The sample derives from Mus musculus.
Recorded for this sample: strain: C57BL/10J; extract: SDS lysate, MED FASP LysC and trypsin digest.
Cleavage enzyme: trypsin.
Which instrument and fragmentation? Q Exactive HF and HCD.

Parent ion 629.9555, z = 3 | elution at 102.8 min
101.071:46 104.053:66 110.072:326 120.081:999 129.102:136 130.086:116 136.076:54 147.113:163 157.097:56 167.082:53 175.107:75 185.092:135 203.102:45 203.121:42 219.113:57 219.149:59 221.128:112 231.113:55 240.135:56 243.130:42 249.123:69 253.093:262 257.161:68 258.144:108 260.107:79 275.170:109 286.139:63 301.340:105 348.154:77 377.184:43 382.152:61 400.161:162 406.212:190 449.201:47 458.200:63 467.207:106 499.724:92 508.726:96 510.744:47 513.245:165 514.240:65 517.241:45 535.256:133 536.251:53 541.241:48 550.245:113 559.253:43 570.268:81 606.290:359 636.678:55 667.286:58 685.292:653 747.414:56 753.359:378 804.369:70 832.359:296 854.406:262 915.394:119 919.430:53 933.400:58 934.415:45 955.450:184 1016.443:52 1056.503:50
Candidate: HDFIGDFTTTFAEMQK
Conf.: confident
Could also be: none in contention
Mods: none
Theoretical neutral mass: 1886.8509 Da
Precursor mass error: -3.3 ppm
Share of listed intensity explained: 86%
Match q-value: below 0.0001
Organism: Mus musculus
Observed mass: 1886.845 Da
Order not fixed by the main ion series: H1-D2
Fragment ions:
101.071 46 imm(Q)
104.053 66 imm(M)
110.072 326 imm(H)
120.081 999 imm(F)
129.102 136 y1-H2O
130.086 116 y1-NH3
136.076 54 ?
147.113 163 y1
157.097 56 ?
167.082 53 ?
175.107 75 int. TT-CO
185.092 135 int. TT-H2O
203.102 45 int. TT
203.121 42 ?
219.113 57 int. FA
219.149 59 ?
221.128 112 int. FT-CO
231.113 55 int. FT-H2O
240.135 56 ?
243.130 42 ?
249.123 69 int. FT
253.093 262 b2
257.161 68 y2-H2O
258.144 108 y2-NH3
260.107 79 int. MQ
275.170 109 y2
286.139 63 int. IGD
301.340 105 ?
348.154 77 int. FAE
377.184 43 y6^2+
382.152 61 b3-H2O
400.161 162 b3
406.212 190 y3
449.201 47 int. TFAE
458.200 63 b8-H2O^2+
467.207 106 b8^2+
499.724 92 ?
508.726 96 b9-H2O^2+
510.744 47 ?
513.245 165 b4
514.240 65 ?
517.241 45 y4-H2O
535.256 133 y4
536.251 53 ?
541.241 48 ?
550.245 113 ?
559.253 43 b10-H2O^2+
570.268 81 b5
606.290 359 y5
636.678 55 ?
667.286 58 b6-H2O
685.292 653 b6
747.414 56 ?
753.359 378 y6
804.369 70 a7
832.359 296 b7
854.406 262 y7
915.394 119 b8-H2O
919.430 53 ?
933.400 58 b8
934.415 45 ?
955.450 184 y8
1016.443 52 b9-H2O
1056.503 50 y9